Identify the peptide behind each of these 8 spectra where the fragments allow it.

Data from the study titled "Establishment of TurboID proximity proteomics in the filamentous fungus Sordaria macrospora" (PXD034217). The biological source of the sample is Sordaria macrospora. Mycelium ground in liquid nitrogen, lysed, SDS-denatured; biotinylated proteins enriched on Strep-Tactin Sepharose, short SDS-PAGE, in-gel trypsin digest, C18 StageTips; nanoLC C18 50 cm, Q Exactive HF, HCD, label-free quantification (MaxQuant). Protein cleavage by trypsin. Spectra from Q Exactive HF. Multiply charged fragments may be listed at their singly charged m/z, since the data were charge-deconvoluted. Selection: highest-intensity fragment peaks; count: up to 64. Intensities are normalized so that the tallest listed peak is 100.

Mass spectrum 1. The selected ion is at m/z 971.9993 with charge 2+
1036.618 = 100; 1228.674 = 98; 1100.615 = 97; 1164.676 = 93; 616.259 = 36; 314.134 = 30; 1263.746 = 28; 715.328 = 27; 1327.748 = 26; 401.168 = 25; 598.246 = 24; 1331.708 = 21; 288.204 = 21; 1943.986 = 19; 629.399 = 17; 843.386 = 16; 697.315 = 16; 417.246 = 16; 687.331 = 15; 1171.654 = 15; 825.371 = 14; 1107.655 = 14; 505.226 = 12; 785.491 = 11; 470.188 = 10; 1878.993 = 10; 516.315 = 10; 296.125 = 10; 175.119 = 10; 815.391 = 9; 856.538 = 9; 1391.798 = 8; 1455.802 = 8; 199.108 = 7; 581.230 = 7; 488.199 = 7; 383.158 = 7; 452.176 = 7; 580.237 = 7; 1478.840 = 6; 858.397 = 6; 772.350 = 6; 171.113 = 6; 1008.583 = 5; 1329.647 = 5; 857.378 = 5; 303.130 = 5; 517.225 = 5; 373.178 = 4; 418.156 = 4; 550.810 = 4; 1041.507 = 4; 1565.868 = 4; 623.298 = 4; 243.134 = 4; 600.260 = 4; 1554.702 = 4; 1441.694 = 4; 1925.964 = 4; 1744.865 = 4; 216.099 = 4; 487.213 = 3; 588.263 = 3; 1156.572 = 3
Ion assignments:
mz,ion
175.119,y1 +R
288.204,y2 +L
417.246,y3 +E
516.315,y4 +V
629.399,y5 +L
785.491,y7 +GV
1100.615,y10 +PM(ox)A
550.810,y10^2
1171.654,y11 +A
1228.674,y12 +G
1327.748,y13 +V
1455.802,y14 +Q
199.108,b2 +PT
314.134,b3 +D
401.168,b4 +S
488.199,b5 +S
616.259,b6 +Q
715.328,b7 +V
772.350,b8 +G
843.386,b9 +A
1036.618,y10-CH4SO
1107.655,y11-CH4SO
1164.676,y12-CH4SO
1263.746,y13-CH4SO
1391.798,y14-CH4SO
1478.840,y15-CH4SO
1565.868,y16-CH4SO
296.125,b3-H2O
383.158,b4-H2O
470.188,b5-H2O
598.246,b6-H2O
697.315,b7-H2O
825.371,b9-H2O
171.113,a2
588.263,a6
687.331,a7
815.391,a9
216.099,int SQ
243.134,int EL
303.130,int SSQ
418.156,int DSSQ
Candidates:
#1 PTDSSQVGAPM(ox)AGVLVELR (confidence 99%)

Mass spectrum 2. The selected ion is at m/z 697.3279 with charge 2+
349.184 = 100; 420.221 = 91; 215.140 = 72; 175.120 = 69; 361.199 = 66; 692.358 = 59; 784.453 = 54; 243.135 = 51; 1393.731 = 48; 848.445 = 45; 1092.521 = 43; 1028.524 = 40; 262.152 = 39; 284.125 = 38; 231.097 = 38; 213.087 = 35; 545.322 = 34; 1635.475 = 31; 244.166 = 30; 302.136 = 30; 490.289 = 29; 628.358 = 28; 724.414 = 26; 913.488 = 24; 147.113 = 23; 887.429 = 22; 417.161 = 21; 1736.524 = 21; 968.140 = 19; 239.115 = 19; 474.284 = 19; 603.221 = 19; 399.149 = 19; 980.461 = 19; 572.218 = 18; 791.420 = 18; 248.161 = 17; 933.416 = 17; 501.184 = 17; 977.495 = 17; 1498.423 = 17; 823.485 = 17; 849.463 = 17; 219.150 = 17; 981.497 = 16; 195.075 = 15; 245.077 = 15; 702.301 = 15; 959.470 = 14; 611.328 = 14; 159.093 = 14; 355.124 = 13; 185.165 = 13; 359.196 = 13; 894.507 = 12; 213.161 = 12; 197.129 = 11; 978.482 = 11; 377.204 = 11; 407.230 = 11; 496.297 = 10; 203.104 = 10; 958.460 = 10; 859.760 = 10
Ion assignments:
mz,ion
175.120,y1 +R
361.199,y2 +W
474.284,y3 +L
545.322,y4 +A
692.358,y5 +M(ox)
791.420,y6 +V
848.445,y7 +G
977.495,y8 +E
1092.521,y9 +D
231.097,b2 +(fo)-TT
302.136,b3 +A
417.161,b4 +D
603.221,b6 +EG
702.301,b7 +V
628.358,y5-CH4SO
784.453,y7-CH4SO
913.488,y8-CH4SO
959.470,y8-H2O
1028.524,y9-CH4SO
213.087,b2-H2O
284.125,b3-H2O
399.149,b4-H2O
203.104,a2
159.093,imm(W)
Candidates:
#1 (fo)-TTADEGVM(ox)ALWR (confidence 75%)
#2 T(fo)TADEGVM(ox)ALWR (confidence 5%)
#3 TT(fo)ADEGVM(ox)ALWR (confidence 5%)
The fragments leave the site open.

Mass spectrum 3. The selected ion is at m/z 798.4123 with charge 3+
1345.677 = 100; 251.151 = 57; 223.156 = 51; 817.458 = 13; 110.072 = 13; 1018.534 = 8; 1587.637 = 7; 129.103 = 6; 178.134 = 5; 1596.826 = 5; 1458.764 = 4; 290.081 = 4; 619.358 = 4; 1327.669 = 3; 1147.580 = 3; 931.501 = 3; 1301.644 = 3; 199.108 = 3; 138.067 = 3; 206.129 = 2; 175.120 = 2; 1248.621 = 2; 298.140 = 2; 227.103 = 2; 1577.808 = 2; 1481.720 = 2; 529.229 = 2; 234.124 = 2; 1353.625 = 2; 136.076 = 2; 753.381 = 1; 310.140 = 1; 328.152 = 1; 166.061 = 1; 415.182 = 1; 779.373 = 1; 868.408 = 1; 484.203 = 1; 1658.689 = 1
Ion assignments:
mz,ion
753.381,y6
868.408,y7 +D
1353.625,y11
1481.720,y12 +K
129.103,y1-H2O
110.072,imm(H)
136.076,imm(Y)
Candidates:
#1 GTKM(ox)ILHLKDEQLDYLNESK as its M+2 isotope (confidence 60%)
#2 something unlisted (confidence 40%)

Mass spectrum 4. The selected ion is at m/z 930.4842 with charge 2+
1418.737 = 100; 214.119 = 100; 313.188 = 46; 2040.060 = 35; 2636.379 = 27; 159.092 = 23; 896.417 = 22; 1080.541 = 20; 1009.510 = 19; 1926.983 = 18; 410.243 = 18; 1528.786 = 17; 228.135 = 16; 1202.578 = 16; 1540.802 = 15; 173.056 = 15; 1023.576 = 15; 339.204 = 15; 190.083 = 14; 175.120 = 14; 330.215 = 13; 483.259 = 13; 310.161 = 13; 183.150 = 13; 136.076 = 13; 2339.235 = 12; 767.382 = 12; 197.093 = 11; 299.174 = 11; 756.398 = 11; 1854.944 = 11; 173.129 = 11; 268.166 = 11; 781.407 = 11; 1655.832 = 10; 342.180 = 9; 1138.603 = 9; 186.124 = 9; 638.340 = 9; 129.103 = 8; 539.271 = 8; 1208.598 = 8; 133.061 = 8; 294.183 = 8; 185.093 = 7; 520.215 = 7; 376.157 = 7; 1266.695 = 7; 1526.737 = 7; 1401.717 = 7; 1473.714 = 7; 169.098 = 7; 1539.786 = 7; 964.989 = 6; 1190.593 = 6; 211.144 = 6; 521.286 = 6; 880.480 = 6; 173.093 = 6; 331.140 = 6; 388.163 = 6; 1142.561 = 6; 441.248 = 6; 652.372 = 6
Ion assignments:
mz,ion
294.183,y2 +FK
539.271,y4 +NM
638.340,y5 +V
767.382,y6 +E
896.417,y7 +E
1009.510,y8 +I
1080.541,y9 +A
1208.598,y10 +Q
1418.737,y12 +PI
214.119,b2 +VN
313.188,b3 +V
441.248,b4 +Q
129.103,y1-H2O
1190.593,y10-H2O
1401.717,y12-NH3
1528.786,y13-H2O
197.093,b2-NH3
186.124,a2
183.150,int PI-CO
211.144,int PI
228.135,int VQ
339.204,int QPI
342.180,int NVQ
410.243,int PIQA
652.372,int PIQAIE
Candidates:
#1 VNVQPIQAIEEVNMFK as its M+1 isotope (confidence 90%)

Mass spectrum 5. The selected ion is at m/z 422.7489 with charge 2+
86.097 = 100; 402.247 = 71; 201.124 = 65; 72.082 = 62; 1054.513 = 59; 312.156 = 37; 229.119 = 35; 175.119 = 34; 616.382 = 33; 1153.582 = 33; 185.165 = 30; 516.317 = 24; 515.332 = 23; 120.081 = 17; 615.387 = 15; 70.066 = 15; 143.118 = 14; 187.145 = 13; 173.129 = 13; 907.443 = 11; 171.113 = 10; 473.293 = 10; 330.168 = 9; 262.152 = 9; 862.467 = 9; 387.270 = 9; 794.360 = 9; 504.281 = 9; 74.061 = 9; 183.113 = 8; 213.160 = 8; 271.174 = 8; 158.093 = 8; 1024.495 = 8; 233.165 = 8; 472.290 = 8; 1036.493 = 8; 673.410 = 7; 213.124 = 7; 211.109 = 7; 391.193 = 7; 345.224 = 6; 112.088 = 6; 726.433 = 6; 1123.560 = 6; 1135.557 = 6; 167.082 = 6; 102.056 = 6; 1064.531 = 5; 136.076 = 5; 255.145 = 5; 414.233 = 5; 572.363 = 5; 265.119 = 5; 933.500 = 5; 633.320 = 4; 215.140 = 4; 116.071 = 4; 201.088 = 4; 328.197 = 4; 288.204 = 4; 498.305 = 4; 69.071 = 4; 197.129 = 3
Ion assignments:
mz,ion
175.119,y1 +R
288.204,y2 +L
345.224,y3 +G
402.247,y4 +G
515.332,y5 +L
616.382,y6 +T
229.119,b2 +(fo)-TV
330.168,b3 +T
158.093,y1-NH3
271.174,y2-NH3
328.197,y3-NH3
498.305,y5-NH3
211.109,b2-H2O
312.156,b3-H2O
102.056,a1
201.124,a2
414.233,prec-NH3^2
143.118,int LG-CO
171.113,int LG
187.145,int TL-CO
197.129,int TL-H2O
215.140,int TL
72.082,imm(V)
74.061,imm(T)
86.097,imm(L/I)
112.088,imm(R-NH3)
Candidates:
#1 (fo)-TVTLGGLR (confidence 85%)
#2 T(fo)VTLGGLR (confidence 5%)
The fragments leave the site open.

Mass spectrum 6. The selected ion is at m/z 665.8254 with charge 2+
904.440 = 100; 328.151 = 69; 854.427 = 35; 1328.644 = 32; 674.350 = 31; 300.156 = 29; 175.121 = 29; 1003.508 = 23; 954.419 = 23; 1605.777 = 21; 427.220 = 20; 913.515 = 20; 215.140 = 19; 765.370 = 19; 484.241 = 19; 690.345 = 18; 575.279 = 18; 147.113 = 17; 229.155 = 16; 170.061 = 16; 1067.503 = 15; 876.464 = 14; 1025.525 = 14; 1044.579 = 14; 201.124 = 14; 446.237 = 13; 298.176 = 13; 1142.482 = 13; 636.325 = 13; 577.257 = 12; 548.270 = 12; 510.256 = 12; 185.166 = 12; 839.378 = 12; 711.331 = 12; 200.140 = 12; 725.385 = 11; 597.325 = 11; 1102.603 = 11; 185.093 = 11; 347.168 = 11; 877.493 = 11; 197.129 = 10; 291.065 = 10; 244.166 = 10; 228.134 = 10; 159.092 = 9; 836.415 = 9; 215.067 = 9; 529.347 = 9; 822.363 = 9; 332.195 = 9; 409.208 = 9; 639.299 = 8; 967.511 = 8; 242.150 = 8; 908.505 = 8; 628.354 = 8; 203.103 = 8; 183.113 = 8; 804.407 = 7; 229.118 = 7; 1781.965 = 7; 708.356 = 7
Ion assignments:
mz,ion
175.121,y1 +R
347.168,y3 +GD
446.237,y4 +V
575.279,y5 +E
674.350,y6 +V
904.440,y8 +TE
1003.508,y9 +V
215.067,b2 +(fo)-GE
328.151,b3 +L
427.220,b4 +V
409.208,b4-H2O
510.256,b5-H2O
639.299,b6-H2O
300.156,a3
Candidates:
#1 (fo)-GELVTEVEVGDR (confidence 90%)

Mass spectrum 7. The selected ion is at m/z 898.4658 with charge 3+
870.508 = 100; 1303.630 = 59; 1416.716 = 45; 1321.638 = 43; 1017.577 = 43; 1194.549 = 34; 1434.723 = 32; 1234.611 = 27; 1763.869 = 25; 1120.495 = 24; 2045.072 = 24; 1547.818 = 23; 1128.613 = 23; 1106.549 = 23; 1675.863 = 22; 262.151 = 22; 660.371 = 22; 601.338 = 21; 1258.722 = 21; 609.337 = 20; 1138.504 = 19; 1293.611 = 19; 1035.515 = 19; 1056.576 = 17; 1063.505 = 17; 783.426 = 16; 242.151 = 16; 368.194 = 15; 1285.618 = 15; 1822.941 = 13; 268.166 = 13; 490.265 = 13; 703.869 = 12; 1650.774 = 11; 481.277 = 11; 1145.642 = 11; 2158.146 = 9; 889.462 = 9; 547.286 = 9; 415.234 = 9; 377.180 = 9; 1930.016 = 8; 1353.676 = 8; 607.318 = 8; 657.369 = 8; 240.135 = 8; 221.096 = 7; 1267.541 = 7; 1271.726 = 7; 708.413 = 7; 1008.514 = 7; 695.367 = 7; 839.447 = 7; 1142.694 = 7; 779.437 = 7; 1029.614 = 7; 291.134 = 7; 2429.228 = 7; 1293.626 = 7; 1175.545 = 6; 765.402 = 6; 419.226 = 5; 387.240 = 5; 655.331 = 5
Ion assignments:
mz,ion
419.226,y4
490.265,y5 +A
660.371,y7 +GL
870.508,y9 +PI
1017.577,y10 +F
1145.642,y11 +Q
1258.722,y12 +I
783.426,b7
1035.515,b9 +HD
1106.549,b10 +A
1234.611,b11 +Q
1321.638,b12 +S
1434.723,b13 +I
1547.818,b14 +I
1675.863,b15 +Q
1822.941,b16 +F
1128.613,y11-NH3
1303.630,b12-H2O
1416.716,b13-H2O
242.151,int IQ
268.166,int PIG
415.234,int FPIG
655.331,int PTDELV
Candidates:
#1 KPTDELVHDAQSIIQFPIGLAQSGK as its M+1 isotope (confidence 90%)

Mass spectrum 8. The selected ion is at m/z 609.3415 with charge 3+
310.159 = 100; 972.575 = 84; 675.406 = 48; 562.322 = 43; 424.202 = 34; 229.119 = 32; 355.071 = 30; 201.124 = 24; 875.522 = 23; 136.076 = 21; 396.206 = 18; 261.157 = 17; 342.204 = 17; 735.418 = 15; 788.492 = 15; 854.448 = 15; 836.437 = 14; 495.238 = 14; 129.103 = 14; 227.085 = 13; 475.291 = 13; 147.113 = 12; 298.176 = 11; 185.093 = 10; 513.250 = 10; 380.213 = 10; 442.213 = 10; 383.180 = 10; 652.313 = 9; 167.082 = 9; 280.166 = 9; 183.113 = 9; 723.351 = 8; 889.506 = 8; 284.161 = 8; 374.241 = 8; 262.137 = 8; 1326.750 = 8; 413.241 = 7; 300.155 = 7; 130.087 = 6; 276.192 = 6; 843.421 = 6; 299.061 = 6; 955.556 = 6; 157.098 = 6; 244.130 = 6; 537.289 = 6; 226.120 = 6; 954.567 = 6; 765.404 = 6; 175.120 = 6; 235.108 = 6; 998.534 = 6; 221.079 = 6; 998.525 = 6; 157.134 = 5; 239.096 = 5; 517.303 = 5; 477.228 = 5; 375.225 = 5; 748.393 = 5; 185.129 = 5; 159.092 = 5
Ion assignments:
mz,ion
147.113,y1 +K
261.157,y2 +N
374.241,y3 +L
475.291,y4 +T
562.322,y5 +S
675.406,y6 +L
788.492,y7 +I
875.522,y8 +S
972.575,y9 +P
1326.750,y10 +K(bio)
229.119,b2 +LD
342.204,b3 +L
413.241,b4 +A
854.448,b6 +SK(bio)
129.103,y1-H2O
130.087,y1-NH3
244.130,y2-NH3
954.567,y9-H2O
955.556,y9-NH3
836.437,b6-H2O
201.124,a2
157.098,int PS-CO
157.134,int LA-CO
167.082,int PS-H2O
185.093,int PS
185.129,int LA
280.166,int PSI-H2O
298.176,int PSI
300.155,int DLA
424.202,int SK(bio)-H2O
442.213,int SK(bio)
495.238,int ASK(bio)-H2O
513.250,int ASK(bio)
Candidates:
#1 LDLASK(bio)PSILSTLNK (confidence 90%)